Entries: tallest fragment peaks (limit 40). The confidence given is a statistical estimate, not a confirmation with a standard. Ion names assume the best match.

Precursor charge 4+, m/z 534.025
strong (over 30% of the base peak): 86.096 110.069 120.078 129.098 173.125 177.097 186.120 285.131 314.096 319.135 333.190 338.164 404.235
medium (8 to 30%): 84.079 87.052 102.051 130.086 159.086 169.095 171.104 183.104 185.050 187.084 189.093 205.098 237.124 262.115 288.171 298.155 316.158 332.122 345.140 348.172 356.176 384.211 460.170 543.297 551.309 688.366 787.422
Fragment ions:
immonium K-NH3	84.079
immonium L/I	86.096
immonium H	110.069
immonium F	120.078
y1-NH3	130.086
a2	177.097
b2-H2O	187.084
b2	205.098
y2-NH3	316.158
b3	319.135
y2	333.190
internal SEQ	345.140
internal HFA	356.176
internal VHF	384.211
y3	404.235
internal DSEQ	460.170
y4	551.309
y5	688.366
y6	787.422
Top hit: GFNVIGVSIDSEQVHFAWK
Chance of being right: 0.90
Modifications: none
Matched intensity: 52%
Bond coverage: 7 of 18
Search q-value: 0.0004
Species: Helicobacter pylori
Precursor neutral mass: 2132.071 Da

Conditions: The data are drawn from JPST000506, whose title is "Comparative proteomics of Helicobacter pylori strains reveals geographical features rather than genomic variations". Recorded for this sample: organism: Helicobacter pylori. The peptides come from proteins digested with trypsin.